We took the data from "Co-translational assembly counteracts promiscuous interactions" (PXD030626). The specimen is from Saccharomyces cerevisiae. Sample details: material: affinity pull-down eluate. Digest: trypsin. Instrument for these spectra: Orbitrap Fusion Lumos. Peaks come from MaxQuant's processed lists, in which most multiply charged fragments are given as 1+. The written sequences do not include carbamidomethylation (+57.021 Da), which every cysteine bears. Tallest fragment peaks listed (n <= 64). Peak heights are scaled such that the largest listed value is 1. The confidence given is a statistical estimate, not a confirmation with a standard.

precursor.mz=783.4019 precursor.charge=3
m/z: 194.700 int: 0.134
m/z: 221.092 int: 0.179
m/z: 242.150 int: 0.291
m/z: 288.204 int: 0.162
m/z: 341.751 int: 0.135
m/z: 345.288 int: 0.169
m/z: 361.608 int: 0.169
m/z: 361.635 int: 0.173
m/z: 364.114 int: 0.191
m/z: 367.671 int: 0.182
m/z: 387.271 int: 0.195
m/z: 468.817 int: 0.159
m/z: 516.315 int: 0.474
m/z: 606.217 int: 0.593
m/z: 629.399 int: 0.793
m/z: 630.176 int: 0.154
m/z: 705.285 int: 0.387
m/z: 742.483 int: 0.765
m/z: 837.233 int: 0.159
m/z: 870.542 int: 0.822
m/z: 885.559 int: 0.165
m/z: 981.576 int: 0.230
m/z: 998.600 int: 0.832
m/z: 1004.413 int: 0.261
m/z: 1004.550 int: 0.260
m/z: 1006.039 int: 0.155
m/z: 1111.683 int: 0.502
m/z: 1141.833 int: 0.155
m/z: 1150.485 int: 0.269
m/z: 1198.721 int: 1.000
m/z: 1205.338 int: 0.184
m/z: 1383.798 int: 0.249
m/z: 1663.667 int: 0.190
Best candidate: (+27.99)-GYDNQVIM(+15.99)NASLQQLIEVLR (60%)
Measured neutral mass: 2347.184 Da
Interpreted peaks:
m/z: 194.700 int: 0.134 assignment: ?
m/z: 221.092 int: 0.179 assignment: a2
m/z: 242.150 int: 0.291 assignment: int LQ
m/z: 288.204 int: 0.162 assignment: y2
m/z: 341.751 int: 0.135 assignment: ?
m/z: 345.288 int: 0.169 assignment: ?
m/z: 361.608 int: 0.169 assignment: ?
m/z: 361.635 int: 0.173 assignment: ?
m/z: 364.114 int: 0.191 assignment: b3
m/z: 367.671 int: 0.182 assignment: ?
m/z: 387.271 int: 0.195 assignment: y3
m/z: 468.817 int: 0.159 assignment: ?
m/z: 516.315 int: 0.474 assignment: y4
m/z: 606.217 int: 0.593 assignment: b5
m/z: 629.399 int: 0.793 assignment: y5
m/z: 630.176 int: 0.154 assignment: ?
m/z: 705.285 int: 0.387 assignment: b6
m/z: 742.483 int: 0.765 assignment: y6
m/z: 837.233 int: 0.159 assignment: ?
m/z: 870.542 int: 0.822 assignment: y7
m/z: 885.559 int: 0.165 assignment: ?
m/z: 981.576 int: 0.230 assignment: y8-NH3
m/z: 998.600 int: 0.832 assignment: y8
m/z: 1004.413 int: 0.261 assignment: ?
m/z: 1004.550 int: 0.260 assignment: ?
m/z: 1006.039 int: 0.155 assignment: ?
m/z: 1111.683 int: 0.502 assignment: y9
m/z: 1141.833 int: 0.155 assignment: ?
m/z: 1150.485 int: 0.269 assignment: b10
m/z: 1198.721 int: 1.000 assignment: y10
m/z: 1205.338 int: 0.184 assignment: ?
m/z: 1383.798 int: 0.249 assignment: y12
m/z: 1663.667 int: 0.190 assignment: ?